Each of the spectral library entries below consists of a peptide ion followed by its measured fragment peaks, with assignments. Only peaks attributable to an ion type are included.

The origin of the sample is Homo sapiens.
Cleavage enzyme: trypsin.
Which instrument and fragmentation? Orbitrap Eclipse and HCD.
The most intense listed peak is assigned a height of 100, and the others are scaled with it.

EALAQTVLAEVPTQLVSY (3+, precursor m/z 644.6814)
136.0755 38 Imm-Y
182.0810 56 y1
185.1288 10 internal-AL
199.1084 10 internal-PT
201.0874 17 b2
201.1235 8 internal-TV
212.1031 10 internal-QT-H2O
230.1140 9 internal-QT
269.1136 100 y2
296.1602 9 b3-H2O
309.1562 25 internal-PTQ-H2O
314.1709 12 b3
327.1670 42 internal-PTQ
440.2515 25 internal-PTQL
539.3215 29 internal-PTQLV
713.3860 20 b7
807.4261 46 y7
826.4688 17 b8
879.4917 11 b9-H2O
897.5049 11 b9
1026.5479 28 b10
1125.6191 16 b11
Confidence: 0.99